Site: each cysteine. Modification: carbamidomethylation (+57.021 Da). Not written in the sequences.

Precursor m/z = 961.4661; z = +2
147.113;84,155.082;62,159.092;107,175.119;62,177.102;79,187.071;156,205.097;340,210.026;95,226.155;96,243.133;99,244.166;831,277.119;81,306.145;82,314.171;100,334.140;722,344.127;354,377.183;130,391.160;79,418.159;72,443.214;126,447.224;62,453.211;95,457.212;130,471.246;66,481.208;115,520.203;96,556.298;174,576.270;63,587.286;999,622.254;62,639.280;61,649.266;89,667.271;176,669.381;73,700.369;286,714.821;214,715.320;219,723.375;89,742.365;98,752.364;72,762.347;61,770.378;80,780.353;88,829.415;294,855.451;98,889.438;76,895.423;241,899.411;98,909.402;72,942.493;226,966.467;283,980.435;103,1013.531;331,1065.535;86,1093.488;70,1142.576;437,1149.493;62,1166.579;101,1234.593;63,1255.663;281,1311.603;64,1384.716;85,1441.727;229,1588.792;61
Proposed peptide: FGEFGEIEAIELPMDPK
Certainty: firm
Lower-ranked matches: none
Modified residues: none
Elemental formula: C88H132N18O28S
Precursor mass error: -0.1 ppm
Protein's organism: Homo sapiens
Precursor neutral mass: 1920.918 Da
Residues whose order the peaks leave open: F1-G2, G5-E6, P13-D15
Fragment assignments:
147.113;84 (y1),155.082;62 (?),159.092;107 (?),175.119;62 (?),177.102;79 (a2),187.071;156 (internal GE),205.097;340 (b2),210.026;95 (?),226.155;96 (y2-H2O),243.133;99 (internal EI),244.166;831 (y2),277.119;81 (internal EF),306.145;82 (a3),314.171;100 (internal IEA),334.140;722 (b3),344.127;354 (internal PMD),377.183;130 (?),391.160;79 (internal GEFG),418.159;72 (?),443.214;126 (internal EIEA),447.224;62 (internal FGEI),453.211;95 (a4),457.212;130 (internal LPMD),471.246;66 (?),481.208;115 (b4),520.203;96 (?),556.298;174 (?),576.270;63 (?),587.286;999 (y5),622.254;62 (?),639.280;61 (a6),649.266;89 (b6-H2O),667.271;176 (b6),669.381;73 (?),700.369;286 (y6),714.821;214 (?),715.320;219 (?),723.375;89 (?),742.365;98 (?),752.364;72 (a7),762.347;61 (b7-H2O),770.378;80 (?),780.353;88 (b7),829.415;294 (y7),855.451;98 (?),889.438;76 (?),895.423;241 (?),899.411;98 (?),909.402;72 (b8),942.493;226 (y8),966.467;283 (?),980.435;103 (b9),1013.531;331 (y9),1065.535;86 (?),1093.488;70 (?),1142.576;437 (y10),1149.493;62 (?),1166.579;101 (?),1234.593;63 (?),1255.663;281 (y11),1311.603;64 (?),1384.716;85 (?),1441.727;229 (y13),1588.792;61 (y14)

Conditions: Biological source: Homo sapiens. Conditions of this sample: material: lung tissue; clinical group: lung adenocarcinoma tumor; method: nanoLC-MS/MS, Q Exactive Plus, data-dependent, label-free. Fragmentation mode: HCD.